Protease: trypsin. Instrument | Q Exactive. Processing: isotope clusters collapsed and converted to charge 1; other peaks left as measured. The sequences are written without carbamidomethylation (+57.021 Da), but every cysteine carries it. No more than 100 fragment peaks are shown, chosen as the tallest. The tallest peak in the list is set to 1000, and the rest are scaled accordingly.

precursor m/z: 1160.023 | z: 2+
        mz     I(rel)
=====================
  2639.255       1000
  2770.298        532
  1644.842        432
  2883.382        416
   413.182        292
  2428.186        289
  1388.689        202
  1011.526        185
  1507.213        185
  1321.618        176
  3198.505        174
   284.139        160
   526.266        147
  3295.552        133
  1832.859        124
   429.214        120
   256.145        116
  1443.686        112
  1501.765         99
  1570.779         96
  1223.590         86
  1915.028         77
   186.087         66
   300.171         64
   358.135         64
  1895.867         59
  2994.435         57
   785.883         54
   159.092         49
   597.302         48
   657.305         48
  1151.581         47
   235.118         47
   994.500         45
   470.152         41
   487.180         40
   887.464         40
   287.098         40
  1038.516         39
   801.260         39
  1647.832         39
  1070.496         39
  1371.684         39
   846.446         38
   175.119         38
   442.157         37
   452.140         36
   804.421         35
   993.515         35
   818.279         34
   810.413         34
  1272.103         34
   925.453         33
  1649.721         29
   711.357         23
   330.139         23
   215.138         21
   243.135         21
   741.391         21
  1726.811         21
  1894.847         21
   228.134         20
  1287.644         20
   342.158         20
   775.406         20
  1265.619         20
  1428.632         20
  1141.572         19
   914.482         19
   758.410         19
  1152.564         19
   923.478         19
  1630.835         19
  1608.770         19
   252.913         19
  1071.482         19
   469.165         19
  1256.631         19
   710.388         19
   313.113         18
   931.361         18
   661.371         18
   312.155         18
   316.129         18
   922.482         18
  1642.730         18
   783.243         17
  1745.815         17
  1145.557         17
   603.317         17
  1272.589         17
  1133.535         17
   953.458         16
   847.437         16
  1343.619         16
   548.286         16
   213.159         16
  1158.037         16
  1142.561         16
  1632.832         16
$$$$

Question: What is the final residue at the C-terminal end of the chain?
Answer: Phenylalanine, symbol F.

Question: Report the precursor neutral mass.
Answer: Result 2318.031 Da; calc: (m/z − 1.00728) × 2.

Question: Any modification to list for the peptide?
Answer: No.

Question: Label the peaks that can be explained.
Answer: y8 914.482, y9 +P 1011.526, y11 +EF 1287.644, y12 +T 1388.689, y13 +I 1501.765, y14 +E 1630.835, y15 +D 1745.815, y16 +S 1832.859, b3 +GDN 287.098, b4 +A 358.135, b5 +E 487.180, b8 +SDE 818.279, b9 +I 931.361, y9-H2O 993.515, y9-NH3 994.500, y10-NH3 1141.572, y12-NH3 1371.684, b5-H2O 469.165, b5-NH3 470.152, b8-NH3 801.260, a4 330.139

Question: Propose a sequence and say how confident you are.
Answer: GDNAESDEITEFPHVVDLNAF
Reliability: 99%

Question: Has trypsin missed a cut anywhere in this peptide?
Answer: Missed sites: 0.

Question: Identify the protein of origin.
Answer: ZP domain-containing protein (NEMVEDRAFT_v1g204835, A7S0C8), residues 200 to 220.